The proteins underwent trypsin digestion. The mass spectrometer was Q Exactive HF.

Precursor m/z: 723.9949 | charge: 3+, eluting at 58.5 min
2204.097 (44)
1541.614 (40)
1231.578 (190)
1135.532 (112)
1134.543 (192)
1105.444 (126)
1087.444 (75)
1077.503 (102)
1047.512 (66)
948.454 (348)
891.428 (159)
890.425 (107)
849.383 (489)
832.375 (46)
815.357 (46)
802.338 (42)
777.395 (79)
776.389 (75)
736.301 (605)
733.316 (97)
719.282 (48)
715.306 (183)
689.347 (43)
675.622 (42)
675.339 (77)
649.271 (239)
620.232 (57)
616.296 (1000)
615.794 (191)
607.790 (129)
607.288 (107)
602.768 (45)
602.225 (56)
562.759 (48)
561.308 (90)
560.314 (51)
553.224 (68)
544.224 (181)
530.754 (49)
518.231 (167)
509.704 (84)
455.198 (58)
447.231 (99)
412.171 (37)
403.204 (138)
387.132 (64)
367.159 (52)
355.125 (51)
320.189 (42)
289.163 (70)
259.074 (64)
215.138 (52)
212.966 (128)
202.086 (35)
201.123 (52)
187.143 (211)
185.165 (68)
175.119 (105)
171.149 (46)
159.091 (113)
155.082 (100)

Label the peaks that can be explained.
ion	m/z
y1	175.119
y2	289.163
y3	403.204
y4	518.231
y5	649.271
y6	736.301
y7	849.383
y8	948.454
y10	1134.543
b5	620.232
b6	733.316
y6-NH3	719.282
b2-H2O	259.074
b3-H2O	387.132
b5-H2O	602.225
b6-H2O	715.306
b7-H2O	802.338
b10-H2O	1105.444
int(IS)	201.123

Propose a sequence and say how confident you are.
EM[Oxidation]QSQISDTSVVLSMDNNR
P(correct): 0.99
Further peaks fit a co-eluting peptide: TLPGWNTDISNAR [z=2] - b2 215.138, y4 447.231, y5 560.314, y6 675.339, y7 776.389, y8 890.425